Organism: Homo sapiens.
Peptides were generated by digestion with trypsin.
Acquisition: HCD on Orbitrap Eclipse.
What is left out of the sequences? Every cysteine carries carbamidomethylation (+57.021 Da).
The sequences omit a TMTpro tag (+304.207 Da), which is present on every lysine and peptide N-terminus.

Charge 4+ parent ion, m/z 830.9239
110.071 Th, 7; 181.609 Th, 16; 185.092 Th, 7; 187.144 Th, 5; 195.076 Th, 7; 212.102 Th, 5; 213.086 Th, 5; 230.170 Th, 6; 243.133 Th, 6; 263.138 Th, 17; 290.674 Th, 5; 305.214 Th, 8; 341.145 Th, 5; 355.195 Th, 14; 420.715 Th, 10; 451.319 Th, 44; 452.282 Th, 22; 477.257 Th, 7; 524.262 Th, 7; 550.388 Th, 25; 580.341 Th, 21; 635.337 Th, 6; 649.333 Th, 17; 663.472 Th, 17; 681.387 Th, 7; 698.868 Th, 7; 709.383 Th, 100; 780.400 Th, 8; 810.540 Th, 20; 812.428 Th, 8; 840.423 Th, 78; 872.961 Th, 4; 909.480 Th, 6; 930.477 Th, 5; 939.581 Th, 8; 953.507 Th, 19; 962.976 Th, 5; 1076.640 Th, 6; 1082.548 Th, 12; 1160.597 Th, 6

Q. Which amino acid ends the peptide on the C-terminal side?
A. Lysine (K)

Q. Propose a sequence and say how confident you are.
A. FQEMIETTLDM[+15.9949]DQVENHEFLVK (confidence 99%)

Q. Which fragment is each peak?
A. immonium H 110.071; int(IE) 243.133; intact tag 305.214; y(1) 451.319; b(1) 452.282; y(2) 550.388; b(2) 580.341; y(3) 663.472; a(3) 681.387; b(3) 709.383; y(4) 810.540; a(4) 812.428; b(4) 840.423; y(5) 939.581; b(5) 953.507; y(6) 1076.640; b(6) 1082.548

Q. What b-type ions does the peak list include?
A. b1, b2, b3, b4, b5 and b6.

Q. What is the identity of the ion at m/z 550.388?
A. That peak, m/z 550.388, is y(2): the last 2 residues (VK), charge 1+.

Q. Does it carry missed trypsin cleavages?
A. There are none.

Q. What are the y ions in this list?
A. y1, y2, y3, y4, y5 and y6.